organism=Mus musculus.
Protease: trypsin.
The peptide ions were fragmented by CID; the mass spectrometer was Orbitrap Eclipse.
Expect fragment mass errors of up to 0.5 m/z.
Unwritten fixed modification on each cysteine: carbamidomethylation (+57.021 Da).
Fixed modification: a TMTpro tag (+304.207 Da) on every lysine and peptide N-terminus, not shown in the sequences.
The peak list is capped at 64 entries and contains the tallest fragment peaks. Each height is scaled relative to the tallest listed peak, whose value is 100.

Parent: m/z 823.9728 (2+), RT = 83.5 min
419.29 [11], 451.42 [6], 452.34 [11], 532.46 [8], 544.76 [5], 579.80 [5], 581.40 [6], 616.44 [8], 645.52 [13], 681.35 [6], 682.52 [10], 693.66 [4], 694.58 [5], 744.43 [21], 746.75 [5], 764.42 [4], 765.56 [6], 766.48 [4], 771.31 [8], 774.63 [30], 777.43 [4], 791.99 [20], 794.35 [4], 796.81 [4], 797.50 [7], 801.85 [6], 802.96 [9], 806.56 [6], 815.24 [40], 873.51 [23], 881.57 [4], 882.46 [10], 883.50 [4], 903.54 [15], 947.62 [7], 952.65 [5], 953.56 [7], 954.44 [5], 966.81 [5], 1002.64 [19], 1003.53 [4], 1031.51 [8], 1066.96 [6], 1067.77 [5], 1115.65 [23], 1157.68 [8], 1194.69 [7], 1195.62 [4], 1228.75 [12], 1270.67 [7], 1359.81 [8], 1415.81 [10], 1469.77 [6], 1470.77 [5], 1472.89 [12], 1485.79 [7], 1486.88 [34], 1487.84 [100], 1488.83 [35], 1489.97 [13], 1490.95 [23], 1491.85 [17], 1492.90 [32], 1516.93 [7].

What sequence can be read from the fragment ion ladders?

The precursor sits at m/z 823.9728 with charge 2+, so the neutral mass is 1645.931 Da.

y-ion ladder, read starting at the C-terminus, from H2O plus a proton (19.018):
y(n) 616.44: +597.42 = an unread stretch
y(n) 744.43: +127.99 = Q
y(n) 873.51: +129.08 = E
y(n) 1002.64: +129.13 = E
y(n) 1115.65: +113.01 = L/I
y(n) 1228.75: +113.10 = L/I
Delta (MH+ - last y): 418.19 = N with the terminal +304.21

b ladder, starting at 1.007 for a proton, read from the N-terminus:
b1 419.29: +418.28 = N with the terminal +304.21
b2 532.46: +113.17 = L/I
b3 645.52: +113.06 = L/I
b4 774.63: +129.11 = E
b5 903.54: +128.91 = E
b6 1031.51: +127.97 = Q
b(n) 1359.81: +328.30 = an unread stretch
b(n) 1472.89: +113.08 = L/I
Beyond the last b ion, up to the whole peptide (MH+, less water): 156.04 = R

Result: NLLEEQ<328.30>LR, incomplete where a mass is shown. I and L are not distinguished.

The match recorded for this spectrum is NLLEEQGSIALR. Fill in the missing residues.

328.30: GSIA, 328.175 by calculation
Its calculated mass is 1645.932 Da, and the precursor gives 1645.931.

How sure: 99%
Interpreted peaks: 419.29: b1, 532.46: b2, 616.44: y6, 645.52: b3, 744.43: y7, 774.63: b4, 815.24: precursor-H2O^2, 873.51: y8, 903.54: b5, 1002.64: y9, 1003.53: y9+i, 1031.51: b6, 1115.65: y10, 1157.68: b8-H2O, 1228.75: y11, 1270.67: b9-H2O, 1359.81: b10, 1472.89: b11